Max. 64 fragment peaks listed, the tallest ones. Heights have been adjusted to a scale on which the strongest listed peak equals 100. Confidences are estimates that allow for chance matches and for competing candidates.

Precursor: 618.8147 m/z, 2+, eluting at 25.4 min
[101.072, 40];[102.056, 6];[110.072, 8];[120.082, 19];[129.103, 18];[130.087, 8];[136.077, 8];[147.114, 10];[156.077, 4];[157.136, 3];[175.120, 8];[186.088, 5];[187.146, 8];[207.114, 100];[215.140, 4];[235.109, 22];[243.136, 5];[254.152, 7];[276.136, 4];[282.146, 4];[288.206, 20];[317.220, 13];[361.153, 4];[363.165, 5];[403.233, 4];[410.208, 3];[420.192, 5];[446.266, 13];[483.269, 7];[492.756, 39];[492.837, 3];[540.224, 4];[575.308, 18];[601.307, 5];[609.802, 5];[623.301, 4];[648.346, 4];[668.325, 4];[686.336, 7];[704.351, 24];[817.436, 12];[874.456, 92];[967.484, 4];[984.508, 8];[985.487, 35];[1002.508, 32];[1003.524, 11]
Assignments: 147.114 y1, 317.220 y3, 446.266 y4, 575.308 y5, 704.351 y6, 817.436 y7, 874.456 y8, 1002.508 y9, 235.109 b2, 363.165 b3, 420.192 b4, 129.103 y1-H2O, 130.087 y1-NH3, 686.336 y6-H2O, 984.508 y9-H2O, 985.487 y9-NH3, 492.756 y9-H2O++, 207.114 a2, 609.802 prec-H2O++, 186.088 int. QG, 215.140 int. LE-CO, 243.136 int. LE, 276.136 int. FQ, 101.072 immonium Q, 102.056 immonium E, 120.082 immonium F
Shortlist:
* SFQGLEEEGLK | near certain, 99%
PTMs: none
Elemental formula: C54H85N13O20
Theoretical neutral mass: 1235.6034 Da
Explained intensity: 81%
Measured neutral mass: 1235.615 Da
Termini: one end was not made by the enzyme

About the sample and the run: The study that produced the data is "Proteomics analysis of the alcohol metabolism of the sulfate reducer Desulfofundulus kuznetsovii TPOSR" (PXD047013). The sample under study is from Desulfofundulus sp. TPOSR. Sample conditions: strain: TPOSR (DSM 110707); genome: GCF_011393055.1; material: cells; treatment: methanol (20 mM) as electron donor; time: mid-exponential phase. Enzymatic digestion was performed using trypsin. Tandem mass spectra were obtained on Orbitrap Exploris 480 by means of HCD fragmentation.